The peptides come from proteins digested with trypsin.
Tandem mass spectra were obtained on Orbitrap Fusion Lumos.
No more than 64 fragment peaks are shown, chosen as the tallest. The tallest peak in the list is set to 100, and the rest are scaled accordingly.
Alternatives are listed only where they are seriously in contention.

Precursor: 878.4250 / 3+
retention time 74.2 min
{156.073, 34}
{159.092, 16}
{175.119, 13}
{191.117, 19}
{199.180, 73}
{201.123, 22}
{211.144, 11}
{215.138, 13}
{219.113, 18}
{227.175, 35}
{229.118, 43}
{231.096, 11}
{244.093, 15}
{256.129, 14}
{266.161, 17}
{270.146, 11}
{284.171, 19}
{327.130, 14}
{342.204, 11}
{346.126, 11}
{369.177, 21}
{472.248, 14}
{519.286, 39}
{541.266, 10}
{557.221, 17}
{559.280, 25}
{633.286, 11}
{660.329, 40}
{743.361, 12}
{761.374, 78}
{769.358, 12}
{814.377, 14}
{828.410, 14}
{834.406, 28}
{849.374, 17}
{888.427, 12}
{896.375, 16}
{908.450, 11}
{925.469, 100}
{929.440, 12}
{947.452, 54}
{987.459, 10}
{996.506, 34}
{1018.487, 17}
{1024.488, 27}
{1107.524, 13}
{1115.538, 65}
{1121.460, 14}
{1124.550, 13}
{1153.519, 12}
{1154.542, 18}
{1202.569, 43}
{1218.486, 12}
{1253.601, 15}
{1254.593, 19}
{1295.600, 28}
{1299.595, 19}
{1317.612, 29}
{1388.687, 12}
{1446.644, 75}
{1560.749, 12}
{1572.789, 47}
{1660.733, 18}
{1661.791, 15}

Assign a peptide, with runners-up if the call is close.
LLSSVTEDQTIEDSPAWTTSSTHK
P(correct): 99%

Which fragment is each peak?
y7 = 761.374 | y13 = 1446.644 | a2 = 199.180 | y10 = 1115.538 | y8 = 947.452 | y11 = 1202.569 | y6 = 660.329 | b2 = 227.175 | y12 = 1317.612 | y5 = 559.280 | internal LS = 201.123 | y2 = 284.171 | y12-H2O = 1299.595 | y9 = 1018.487 | y2-H2O = 266.161 | imm. W = 159.092 | internal DQ = 244.093 | internal SPA = 256.129 | y4 = 472.248 | internal TI = 215.138 | y7-H2O = 743.361 | y8-H2O = 929.440 | internal TE = 231.096 | y5-H2O = 541.266

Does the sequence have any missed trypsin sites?
None present.